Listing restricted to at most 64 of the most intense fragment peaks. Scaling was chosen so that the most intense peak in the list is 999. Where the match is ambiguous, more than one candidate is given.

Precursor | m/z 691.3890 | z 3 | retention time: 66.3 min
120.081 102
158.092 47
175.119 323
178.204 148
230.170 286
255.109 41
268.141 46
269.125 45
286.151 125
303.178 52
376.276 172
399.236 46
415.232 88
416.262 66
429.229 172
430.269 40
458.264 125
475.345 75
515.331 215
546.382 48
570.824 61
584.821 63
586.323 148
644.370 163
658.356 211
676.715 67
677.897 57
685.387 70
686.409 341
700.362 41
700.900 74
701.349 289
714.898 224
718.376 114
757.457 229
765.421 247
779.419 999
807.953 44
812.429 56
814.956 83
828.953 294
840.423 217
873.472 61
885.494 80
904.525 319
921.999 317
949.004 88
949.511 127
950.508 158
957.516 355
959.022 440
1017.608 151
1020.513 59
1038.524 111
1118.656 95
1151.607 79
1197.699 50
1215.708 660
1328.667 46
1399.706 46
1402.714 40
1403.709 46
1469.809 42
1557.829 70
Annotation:
175.119	y1 +R
303.178	y2 +Q
416.262	y3 +I
515.331	y4 +V
644.370	y5 +E
757.457	y6 +L
904.525	y7 +F
1017.608	y8 +L
1118.656	y9 +T
1215.708	y10 +P
686.409	y11++ +R
807.953	y13++ +QD
873.472	y14++ +M
458.264	b2 +[TMT6plex]-PM
586.323	b3 +Q
701.349	b4 +D
429.229	b5++ +R
584.821	b8++ +PTL
658.356	b9++ +F
714.898	b10++ +L
1557.829	b11 +E
779.419	b11++
828.953	b12++ +V
885.494	b13++ +I
158.092	y1-NH3
286.151	y2-NH3
399.236	y3-NH3
1197.699	y10-H2O
677.897	y11-NH3++
1469.809	y12-NH3
840.423	b5-NH3
1038.524	b7-NH3
1151.607	b8-NH3
430.269	a2
685.387	p-H2O+++
120.081	imm F
230.170	cleaved tag
ID: [TMT6plex]-PMQDRPTLFLEVIQR
How sure: high
Close rivals: nothing close
Modifications: a TMT 6/10/11-plex tag on the N-terminus
Formula: C90[13C]4H155N24[15N]O25S
Precursor error: +0.0 ppm
Intensity explained: 68%
Bond coverage: 14 of 14
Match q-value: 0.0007
Measured neutral mass: 2071.145 Da
Residues the ladder does not order: none

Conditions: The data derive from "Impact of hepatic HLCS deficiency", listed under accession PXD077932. The sample was sourced from Mus musculus. Digest: trypsin. Setup: Orbitrap Fusion Lumos, HCD.